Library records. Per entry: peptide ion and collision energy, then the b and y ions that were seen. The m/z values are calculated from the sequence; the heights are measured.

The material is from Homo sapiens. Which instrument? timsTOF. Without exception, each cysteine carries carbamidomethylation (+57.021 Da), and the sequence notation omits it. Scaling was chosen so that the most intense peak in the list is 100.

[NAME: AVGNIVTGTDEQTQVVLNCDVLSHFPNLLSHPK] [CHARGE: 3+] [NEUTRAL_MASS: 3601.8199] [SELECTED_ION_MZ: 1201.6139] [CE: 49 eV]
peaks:
455.261 / 100 b5;
554.330 / 44 b6;
655.377 / 14 b7;
695.385 / 27 y12 2+;
712.399 / 19 b8;
744.920 / 29 y13 2+;
813.446 / 17 b9;
882.448 / 21 y15 2+;
905.520 / 18 y8;
928.473 / 16 b10;
939.470 / 47 y16 2+;
1209.634 / 17 y21 2+;
1338.184 / 34 y23 2+;
1525.256 / 49 y27 2+;
1603.859 / 4 y14
//

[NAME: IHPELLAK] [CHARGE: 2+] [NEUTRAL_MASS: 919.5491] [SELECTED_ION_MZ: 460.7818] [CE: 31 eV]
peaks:
251.150 / 53 b2;
331.234 / 71 y3;
444.318 / 18 y4;
477.246 / 23 b4;
573.361 / 24 y5;
590.330 / 26 b5;
670.413 / 100 y6;
807.472 / 19 y7
//

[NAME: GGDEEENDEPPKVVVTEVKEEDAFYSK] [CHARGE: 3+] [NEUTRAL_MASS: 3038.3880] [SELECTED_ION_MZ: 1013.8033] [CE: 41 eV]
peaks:
397.208 / 95 y3;
488.162 / 37 b5;
615.314 / 69 y5;
822.412 / 64 y14 2+;
846.275 / 63 b8;
962.445 / 78 b18 2+;
975.317 / 51 b9;
1097.568 / 100 y19 2+;
1155.081 / 52 y20 2+;
1212.102 / 74 y21 2+
//

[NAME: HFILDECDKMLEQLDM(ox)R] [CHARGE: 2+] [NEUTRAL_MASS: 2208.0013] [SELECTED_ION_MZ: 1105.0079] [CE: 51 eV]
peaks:
322.154 / 73 y2;
398.219 / 67 b3;
511.303 / 98 b4;
550.265 / 100 y4;
678.324 / 84 y5;
1030.430 / 32 b8;
1179.586 / 58 y9
//

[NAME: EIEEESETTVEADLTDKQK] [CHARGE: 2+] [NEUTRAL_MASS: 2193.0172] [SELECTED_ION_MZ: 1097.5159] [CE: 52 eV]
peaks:
619.341 / 38 y5;
732.425 / 30 y6;
918.489 / 98 y8;
1047.532 / 70 y9;
1564.770 / 100 y14
//

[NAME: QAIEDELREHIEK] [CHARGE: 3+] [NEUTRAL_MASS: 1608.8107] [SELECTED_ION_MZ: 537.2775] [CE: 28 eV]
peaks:
276.155 / 79 y2;
313.187 / 52 b3;
462.767 / 52 y7 2+;
527.288 / 75 y8 2+;
584.801 / 75 y9 2+;
649.323 / 84 y10 2+;
686.299 / 38 b6;
705.865 / 71 y11 2+;
732.360 / 100 b12 2+;
741.383 / 21 y12 2+
//

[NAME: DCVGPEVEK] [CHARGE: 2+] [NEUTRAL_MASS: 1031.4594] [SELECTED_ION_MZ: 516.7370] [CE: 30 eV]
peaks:
276.065 / 25 b2;
276.155 / 6 y2;
375.133 / 10 b3;
375.224 / 20 y3;
432.155 / 5 b4;
504.266 / 8 y4;
601.319 / 27 y5;
658.250 / 3 b6;
658.341 / 100 y6;
757.319 / 3 b7;
757.409 / 49 y7;
886.361 / 2 b8
//

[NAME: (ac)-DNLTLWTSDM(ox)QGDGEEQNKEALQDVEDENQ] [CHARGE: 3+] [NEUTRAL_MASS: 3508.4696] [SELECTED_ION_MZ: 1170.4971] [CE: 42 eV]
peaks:
261.119 / 46 y2;
505.189 / 100 y4;
634.231 / 45 y5;
733.300 / 43 y6;
848.327 / 46 y7;
976.385 / 30 y8;
1160.507 / 5 y10;
1289.549 / 58 y11
//

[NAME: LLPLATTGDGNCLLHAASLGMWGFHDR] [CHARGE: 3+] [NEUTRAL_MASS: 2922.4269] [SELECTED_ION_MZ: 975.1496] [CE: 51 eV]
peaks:
508.349 / 26 b5;
631.295 / 20 y5;
742.846 / 47 y13 2+;
817.374 / 38 y6;
1005.436 / 32 y8;
1021.478 / 36 y18 2+;
1118.520 / 26 y9;
1158.026 / 48 y21 2+;
1205.552 / 5 y10;
1208.550 / 43 y22 2+;
1213.588 / 100 b12;
1276.589 / 47 y11;
1347.626 / 28 y12
//

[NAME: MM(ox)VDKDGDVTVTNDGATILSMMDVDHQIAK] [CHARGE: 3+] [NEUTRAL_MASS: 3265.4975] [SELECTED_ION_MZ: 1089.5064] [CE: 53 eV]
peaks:
378.152 / 33 b3;
459.293 / 41 y4;
493.179 / 50 b4;
504.212 / 73 b9 2+;
596.352 / 44 y5;
621.273 / 50 b5;
637.797 / 31 y11 2+;
694.339 / 73 y12 2+;
711.378 / 51 y6;
711.816 / 73 b13 2+;
736.300 / 42 b6;
750.881 / 75 y13 2+;
769.329 / 59 b14 2+;
797.840 / 100 b15 2+;
801.405 / 69 y14 2+;
810.447 / 16 y7;
865.434 / 51 y16 2+;
908.349 / 43 b8;
925.474 / 73 y8;
1007.417 / 75 b9;
1030.493 / 56 y19 2+;
1040.482 / 63 b20 2+;
1056.514 / 25 y9;
1171.523 / 8 b22 2+;
1187.555 / 42 y10;
1207.533 / 9 b11;
1274.587 / 51 y11;
1323.623 / 83 y25 2+;
1387.671 / 43 y12;
1500.755 / 20 y13
//